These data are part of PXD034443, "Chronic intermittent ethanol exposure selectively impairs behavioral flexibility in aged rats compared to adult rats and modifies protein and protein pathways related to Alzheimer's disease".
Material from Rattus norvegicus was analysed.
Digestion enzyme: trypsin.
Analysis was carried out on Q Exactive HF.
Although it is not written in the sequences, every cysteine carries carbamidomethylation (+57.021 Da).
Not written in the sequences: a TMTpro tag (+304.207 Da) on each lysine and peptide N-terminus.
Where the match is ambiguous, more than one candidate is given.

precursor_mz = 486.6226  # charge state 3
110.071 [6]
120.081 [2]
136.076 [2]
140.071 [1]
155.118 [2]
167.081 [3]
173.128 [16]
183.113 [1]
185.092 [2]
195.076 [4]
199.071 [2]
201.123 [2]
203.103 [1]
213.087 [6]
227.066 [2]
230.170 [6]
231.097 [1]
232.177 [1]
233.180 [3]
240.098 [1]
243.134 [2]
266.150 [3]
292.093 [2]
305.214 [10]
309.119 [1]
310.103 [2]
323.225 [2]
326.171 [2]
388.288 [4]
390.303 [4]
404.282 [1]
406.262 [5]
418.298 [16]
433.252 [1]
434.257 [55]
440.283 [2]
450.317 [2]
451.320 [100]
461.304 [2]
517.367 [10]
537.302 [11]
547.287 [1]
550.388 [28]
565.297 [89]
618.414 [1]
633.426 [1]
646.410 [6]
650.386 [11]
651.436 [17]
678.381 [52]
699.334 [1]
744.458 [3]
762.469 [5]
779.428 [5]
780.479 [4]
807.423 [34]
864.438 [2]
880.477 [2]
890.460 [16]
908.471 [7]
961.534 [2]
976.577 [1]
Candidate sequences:
1) EMLETVK [99%]
PTMs: only the fixed ones
Elemental formula: C52[13C]14H114N10[15N]4O19S
Calculated mass: 1456.8456 Da
Explained intensity: 82%
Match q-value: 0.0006
Neutral mass: 1456.846 Da
Peaks accounted for:
ion	m/z
y(1) +K	451.320
y(2) +V	550.388
y(3) +T	651.436
y(4) +E	780.479
b(1) +E	434.257
b(2) +M	565.297
b(3) +L	678.381
b(4) +E	807.423
b(5) +T	908.471
y(3)-18	633.426
y(4)-18	762.469
b(2)-18	547.287
b(5)-18	890.460
a(1)	406.262
a(2)	537.302
a(3)	650.386
a(4)	779.428
a(5)	880.477
int TV-28	173.128
int TV-18	183.113
int TV	201.123
int ET-28	203.103
int ET-18	213.087
int ET	231.097
int LE	243.134
intact tag	305.214